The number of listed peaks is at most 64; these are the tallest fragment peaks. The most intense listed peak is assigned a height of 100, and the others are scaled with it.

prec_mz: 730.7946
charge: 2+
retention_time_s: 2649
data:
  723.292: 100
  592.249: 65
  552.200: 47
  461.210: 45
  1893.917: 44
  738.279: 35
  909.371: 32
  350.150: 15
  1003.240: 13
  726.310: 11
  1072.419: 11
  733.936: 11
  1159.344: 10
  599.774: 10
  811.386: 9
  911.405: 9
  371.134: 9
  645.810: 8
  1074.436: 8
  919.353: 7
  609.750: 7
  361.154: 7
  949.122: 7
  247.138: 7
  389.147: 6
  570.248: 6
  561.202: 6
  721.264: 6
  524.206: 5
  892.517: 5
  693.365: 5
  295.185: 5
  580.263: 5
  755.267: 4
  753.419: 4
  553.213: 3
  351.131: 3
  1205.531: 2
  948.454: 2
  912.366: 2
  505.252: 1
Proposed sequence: [Gln->pyro-Glu]-QNYYWMMGDNR
Reliability: 0.99
Theoretical neutral mass: 1459.5649 Da
Intensity explained: 65%
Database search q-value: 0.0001
Neutral mass: 1459.575 Da
Annotation:
| m/z | ion |
|---|---|
| 461.210 | y4 |
| 592.249 | y5 +M |
| 723.292 | y6 +M |
| 909.371 | y7 +W |
| 1072.419 | y8 +Y |
| 389.147 | b3 +[Gln->pyro-Glu]-QNY |
| 552.200 | b4 +Y |
| 738.279 | b5 +W |
| 609.750 | y9-NH3++ |
| 371.134 | b3-H2O |
| 721.264 | b5-NH3 |
| 361.154 | a3 |
| 350.150 | int YW |

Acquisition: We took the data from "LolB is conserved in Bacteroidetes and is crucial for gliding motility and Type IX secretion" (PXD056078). The sample was obtained from Flavobacterium johnsoniae. Protein cleavage by trypsin. Spectra were acquired on timsTOF Pro.